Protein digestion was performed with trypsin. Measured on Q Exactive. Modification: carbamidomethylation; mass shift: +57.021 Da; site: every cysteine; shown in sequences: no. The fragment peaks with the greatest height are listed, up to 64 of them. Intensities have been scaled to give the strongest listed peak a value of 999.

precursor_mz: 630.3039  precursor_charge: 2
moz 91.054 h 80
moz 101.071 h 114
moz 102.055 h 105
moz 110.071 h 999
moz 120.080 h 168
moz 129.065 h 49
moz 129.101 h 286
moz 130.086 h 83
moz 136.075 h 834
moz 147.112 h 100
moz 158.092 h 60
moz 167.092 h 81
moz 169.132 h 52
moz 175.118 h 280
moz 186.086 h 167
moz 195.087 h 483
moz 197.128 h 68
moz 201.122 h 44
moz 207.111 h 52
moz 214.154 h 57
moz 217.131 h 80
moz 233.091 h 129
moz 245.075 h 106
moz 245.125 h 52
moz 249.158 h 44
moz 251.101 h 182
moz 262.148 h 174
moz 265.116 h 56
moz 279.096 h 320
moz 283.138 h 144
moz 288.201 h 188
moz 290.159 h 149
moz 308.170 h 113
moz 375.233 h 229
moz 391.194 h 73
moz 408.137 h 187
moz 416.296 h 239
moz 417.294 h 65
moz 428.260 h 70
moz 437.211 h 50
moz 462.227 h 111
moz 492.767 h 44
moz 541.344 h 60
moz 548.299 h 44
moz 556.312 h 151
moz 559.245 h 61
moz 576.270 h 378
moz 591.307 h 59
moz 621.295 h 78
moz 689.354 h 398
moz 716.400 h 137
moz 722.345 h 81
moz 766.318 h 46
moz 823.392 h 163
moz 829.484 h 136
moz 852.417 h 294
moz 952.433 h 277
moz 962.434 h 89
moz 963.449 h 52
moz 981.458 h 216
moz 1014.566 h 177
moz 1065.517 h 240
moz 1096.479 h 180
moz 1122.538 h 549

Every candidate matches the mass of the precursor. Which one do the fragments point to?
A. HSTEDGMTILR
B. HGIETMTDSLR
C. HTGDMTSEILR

B, sequence HGIETMTDSLR.

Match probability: 99%
What each peak is:
175.12,y1 +R
288.20,y2 +L
375.23,y3 +S
591.31,y5 +TD
722.35,y6 +M
823.39,y7 +T
952.43,y8 +E
1065.52,y9 +I
1122.54,y10 +G
195.09,b2 +HG
308.17,b3 +I
437.21,b4 +E
158.09,y1-NH3
290.16,b3-H2O
167.09,a2
621.30,precursor-H2O^2+
102.06,imm. E
110.07,imm. H
Probably mixed in: YDEYLNAESR [z=2] - y2 262.15, b2 279.10, y3 391.19, b3 408.14, y4 462.23, y5 576.27, y6 689.35, y7 852.42, y8 981.46, y9 1096.48